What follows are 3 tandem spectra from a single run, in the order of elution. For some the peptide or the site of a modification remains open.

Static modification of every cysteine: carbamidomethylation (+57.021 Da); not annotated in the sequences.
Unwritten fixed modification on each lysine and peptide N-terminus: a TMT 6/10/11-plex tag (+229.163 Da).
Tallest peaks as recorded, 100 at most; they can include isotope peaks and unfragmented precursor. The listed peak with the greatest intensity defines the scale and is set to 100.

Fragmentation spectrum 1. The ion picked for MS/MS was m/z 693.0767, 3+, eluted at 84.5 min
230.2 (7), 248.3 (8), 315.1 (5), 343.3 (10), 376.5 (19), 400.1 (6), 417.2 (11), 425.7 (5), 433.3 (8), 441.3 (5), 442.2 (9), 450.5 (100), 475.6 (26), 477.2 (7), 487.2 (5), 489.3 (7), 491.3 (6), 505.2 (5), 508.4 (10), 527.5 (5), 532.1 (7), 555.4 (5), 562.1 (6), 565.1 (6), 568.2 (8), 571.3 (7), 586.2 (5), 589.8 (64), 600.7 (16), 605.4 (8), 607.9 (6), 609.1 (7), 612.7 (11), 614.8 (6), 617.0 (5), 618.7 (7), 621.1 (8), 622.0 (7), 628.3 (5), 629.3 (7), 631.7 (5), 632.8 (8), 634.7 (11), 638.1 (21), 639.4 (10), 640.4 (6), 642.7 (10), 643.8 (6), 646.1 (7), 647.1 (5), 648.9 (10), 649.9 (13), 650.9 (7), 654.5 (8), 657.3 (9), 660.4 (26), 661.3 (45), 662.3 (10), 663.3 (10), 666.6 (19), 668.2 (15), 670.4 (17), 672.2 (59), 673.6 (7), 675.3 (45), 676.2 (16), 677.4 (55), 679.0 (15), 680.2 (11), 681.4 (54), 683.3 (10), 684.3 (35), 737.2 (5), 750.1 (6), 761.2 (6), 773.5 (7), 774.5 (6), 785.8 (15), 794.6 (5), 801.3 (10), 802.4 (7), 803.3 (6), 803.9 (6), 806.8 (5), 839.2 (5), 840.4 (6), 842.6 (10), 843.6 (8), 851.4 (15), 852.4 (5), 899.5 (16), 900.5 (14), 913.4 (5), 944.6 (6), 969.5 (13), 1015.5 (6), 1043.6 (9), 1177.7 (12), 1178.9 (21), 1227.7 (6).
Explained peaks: no ion series assigned
Sequence: unassigned

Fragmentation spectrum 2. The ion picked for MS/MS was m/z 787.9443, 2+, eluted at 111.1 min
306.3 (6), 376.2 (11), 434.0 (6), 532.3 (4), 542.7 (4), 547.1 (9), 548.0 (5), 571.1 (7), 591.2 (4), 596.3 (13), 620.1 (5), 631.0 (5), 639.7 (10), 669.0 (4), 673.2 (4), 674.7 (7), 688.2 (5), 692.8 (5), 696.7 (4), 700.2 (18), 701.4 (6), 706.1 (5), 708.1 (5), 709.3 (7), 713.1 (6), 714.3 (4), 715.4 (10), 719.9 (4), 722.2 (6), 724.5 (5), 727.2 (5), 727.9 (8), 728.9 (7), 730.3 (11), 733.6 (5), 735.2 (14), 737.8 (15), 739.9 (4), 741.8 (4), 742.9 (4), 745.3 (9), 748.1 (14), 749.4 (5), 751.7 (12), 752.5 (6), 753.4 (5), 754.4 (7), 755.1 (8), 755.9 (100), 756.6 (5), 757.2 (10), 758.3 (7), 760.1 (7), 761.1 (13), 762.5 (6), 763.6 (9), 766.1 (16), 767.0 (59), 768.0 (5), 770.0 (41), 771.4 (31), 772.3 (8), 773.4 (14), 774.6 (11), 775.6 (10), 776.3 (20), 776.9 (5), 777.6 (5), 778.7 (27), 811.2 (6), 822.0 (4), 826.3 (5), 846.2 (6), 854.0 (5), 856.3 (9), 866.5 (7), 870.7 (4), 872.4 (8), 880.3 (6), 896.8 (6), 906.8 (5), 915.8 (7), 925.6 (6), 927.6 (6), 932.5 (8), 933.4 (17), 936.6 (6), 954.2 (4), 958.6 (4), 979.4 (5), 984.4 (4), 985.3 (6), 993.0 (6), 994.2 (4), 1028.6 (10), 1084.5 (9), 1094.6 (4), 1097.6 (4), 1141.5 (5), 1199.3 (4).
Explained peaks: y1 (376.2); b4 (532.3); b6 (700.2); b7 (771.4); b7+i (772.3); precursor-H2O²⁺ (778.7); b8-H2O (866.5); b10 (1084.5)
Sequence: GTSGPAALAEDK (30%)

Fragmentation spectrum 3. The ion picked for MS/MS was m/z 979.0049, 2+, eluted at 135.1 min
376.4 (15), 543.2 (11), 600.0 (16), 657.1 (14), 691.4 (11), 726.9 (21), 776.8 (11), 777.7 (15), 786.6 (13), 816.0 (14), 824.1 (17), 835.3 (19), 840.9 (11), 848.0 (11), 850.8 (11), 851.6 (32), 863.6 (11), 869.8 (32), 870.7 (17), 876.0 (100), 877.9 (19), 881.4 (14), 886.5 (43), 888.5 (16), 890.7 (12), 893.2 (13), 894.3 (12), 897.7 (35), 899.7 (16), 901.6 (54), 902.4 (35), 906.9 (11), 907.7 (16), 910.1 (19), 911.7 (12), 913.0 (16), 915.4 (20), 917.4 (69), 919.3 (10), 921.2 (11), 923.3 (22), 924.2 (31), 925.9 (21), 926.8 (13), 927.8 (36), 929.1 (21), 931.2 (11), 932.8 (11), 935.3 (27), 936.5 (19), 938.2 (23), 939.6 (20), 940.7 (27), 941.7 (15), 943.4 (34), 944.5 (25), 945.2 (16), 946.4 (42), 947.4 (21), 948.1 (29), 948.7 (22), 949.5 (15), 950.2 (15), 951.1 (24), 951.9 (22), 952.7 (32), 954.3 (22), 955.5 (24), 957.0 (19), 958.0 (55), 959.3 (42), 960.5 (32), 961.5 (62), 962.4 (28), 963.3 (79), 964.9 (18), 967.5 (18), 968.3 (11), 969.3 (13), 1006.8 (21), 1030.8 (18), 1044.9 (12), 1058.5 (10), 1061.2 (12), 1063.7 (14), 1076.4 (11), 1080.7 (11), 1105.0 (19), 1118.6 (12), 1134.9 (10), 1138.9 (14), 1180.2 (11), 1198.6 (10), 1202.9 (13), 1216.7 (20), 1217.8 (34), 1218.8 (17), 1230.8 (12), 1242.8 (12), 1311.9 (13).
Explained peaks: no ion series assigned
Sequence: unassigned

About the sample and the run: The sample was obtained from Homo sapiens. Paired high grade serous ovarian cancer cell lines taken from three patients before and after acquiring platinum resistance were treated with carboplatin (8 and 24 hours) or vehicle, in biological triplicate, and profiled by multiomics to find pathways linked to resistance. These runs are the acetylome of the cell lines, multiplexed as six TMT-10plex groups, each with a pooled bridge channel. Cell lysates digested, acetyl-lysine peptides enriched with an antibody, TMT-10plex labelled with a pooled bridge channel, analysed by LC-MS/MS on an Orbitrap Fusion. Experimental condition: material: cells; health: high grade serous ovarian cancer; extract: acetyl-lysine peptide enrichment (acetylome); multiplexed conditions: cell line pairs (platinum-sensitive and resistant), carboplatin 8 h, 24 h or vehicle, plus bridge channel. enzyme=trypsin. Instrument = Orbitrap Fusion; fragmentation = CID. Fragment masses are of low resolution, good to about 0.5 m/z.